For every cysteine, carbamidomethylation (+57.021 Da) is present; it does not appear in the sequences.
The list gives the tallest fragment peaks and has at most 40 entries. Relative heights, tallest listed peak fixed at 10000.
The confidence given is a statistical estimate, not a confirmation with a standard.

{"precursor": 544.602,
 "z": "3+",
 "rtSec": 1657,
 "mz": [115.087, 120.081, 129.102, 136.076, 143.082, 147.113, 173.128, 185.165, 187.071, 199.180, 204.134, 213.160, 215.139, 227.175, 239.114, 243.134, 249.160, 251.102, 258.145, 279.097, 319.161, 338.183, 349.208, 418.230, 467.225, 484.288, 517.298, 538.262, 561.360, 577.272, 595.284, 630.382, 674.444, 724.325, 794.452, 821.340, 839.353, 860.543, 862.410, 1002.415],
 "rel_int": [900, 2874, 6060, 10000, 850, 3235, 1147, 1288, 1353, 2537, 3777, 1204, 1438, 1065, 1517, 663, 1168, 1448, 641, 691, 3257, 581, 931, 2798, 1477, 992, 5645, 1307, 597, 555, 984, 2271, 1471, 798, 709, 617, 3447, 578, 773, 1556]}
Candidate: HTVEAGEDYIVVDGK
Confidence: 99%
Mods: none
Formula: C71H110N18O26
Calculated mass: 1630.7839 Da
Intensity explained: 74%
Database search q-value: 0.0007
Order not shown by the fragments: H1-T2
Peak identities: Y immonium 136.076, y1-H2O+ 129.102, y5+ 517.298, y2+ 204.134, b8+ 839.353, y3+ 319.161, y1+ 147.113, y4+ 418.230, y6+ 630.382, b9+ 1002.415, b2+ 239.114, b4+ 467.225, int. DY-CO 251.102, int. GE 187.071, b5+ 538.262, int. IV-CO 185.165, int. IV 213.160, b6+ 595.284, b7+ 724.325, int. DY 279.097, b8-H2O+ 821.340, b3+ 338.183, b6-H2O+ 577.272

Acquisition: Digestion enzyme: trypsin. What were the spectra measured on? Q Exactive HF.